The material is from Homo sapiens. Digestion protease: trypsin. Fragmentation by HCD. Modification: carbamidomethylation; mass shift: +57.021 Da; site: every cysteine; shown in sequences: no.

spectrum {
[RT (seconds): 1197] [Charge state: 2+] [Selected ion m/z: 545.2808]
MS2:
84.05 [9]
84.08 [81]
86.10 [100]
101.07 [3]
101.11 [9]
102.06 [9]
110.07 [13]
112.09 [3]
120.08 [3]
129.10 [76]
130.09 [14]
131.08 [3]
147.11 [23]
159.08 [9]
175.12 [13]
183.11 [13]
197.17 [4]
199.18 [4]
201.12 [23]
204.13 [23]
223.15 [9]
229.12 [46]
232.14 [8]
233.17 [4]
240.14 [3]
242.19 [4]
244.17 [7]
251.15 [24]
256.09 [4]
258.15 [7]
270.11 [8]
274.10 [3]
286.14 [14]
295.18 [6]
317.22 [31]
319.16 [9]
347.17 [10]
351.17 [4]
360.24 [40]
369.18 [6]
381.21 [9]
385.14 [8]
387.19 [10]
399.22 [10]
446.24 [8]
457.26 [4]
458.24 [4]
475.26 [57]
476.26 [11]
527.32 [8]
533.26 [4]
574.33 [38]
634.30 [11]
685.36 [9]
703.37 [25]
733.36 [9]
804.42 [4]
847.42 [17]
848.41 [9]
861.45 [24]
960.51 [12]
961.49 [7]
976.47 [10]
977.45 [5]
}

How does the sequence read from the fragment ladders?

Taking the precursor at m/z 545.2808 with its charge of 2+, we get a neutral mass of 1088.547 Da.

The y-ion series, read from the C-terminus, with a start of 19.018 (water plus a proton):
y1 147.11: +128.09 = K
y3 360.24: +213.13 = possibly G + R, or N + V (order not shown)
y4 475.26: +115.02 = possibly D
y5 574.33: +99.07 = V
y6 703.37: +129.04 = E
y7 804.42: +101.05 = T
y8 861.45: +57.03 = G
y9 976.47: +115.02 = D
From the last y ion to the whole peptide (MH+): 113.08 = L/I

b series, N-terminal end first, starting from the mass of a proton (1.007):
b2 229.12: +228.11 = possibly D + L/I, or E + V, or M + P (order not shown)
b3 286.14: +57.02 = G
b4 387.19: +101.05 = T

Sequence with mass gaps: LDGTEV(115.02 Da)(213.13 Da)K. L is written for L/I.

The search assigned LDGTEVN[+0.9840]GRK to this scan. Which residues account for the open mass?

N[+0.9840] weighs 115.027, for the gap of 115.02.
GR weighs 213.123, for the gap of 213.13.
The peptide's calculated mass is 1088.546 Da.

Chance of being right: 0.99
Fragment assignments:
m/z 84.05: immonium E-H2O
m/z 84.08: immonium K-NH3
m/z 86.10: immonium L/I
m/z 101.11: immonium K
m/z 102.06: immonium E
m/z 112.09: immonium R-NH3
m/z 129.10: y1-H2O
m/z 130.09: y1-NH3
m/z 131.08: internal GT-CO
m/z 147.11: y1
m/z 159.08: internal GT
m/z 201.12: a2
m/z 229.12: b2
m/z 256.09: internal DGT-H2O
m/z 258.15: a3
m/z 274.10: internal DGT
m/z 286.14: b3
m/z 360.24: y3
m/z 369.18: b4-H2O
m/z 387.19: b4
m/z 458.24: y4-NH3
m/z 475.26: y4
m/z 574.33: y5
m/z 685.36: y6-H2O
m/z 703.37: y6
m/z 804.42: y7
m/z 861.45: y8
m/z 976.47: y9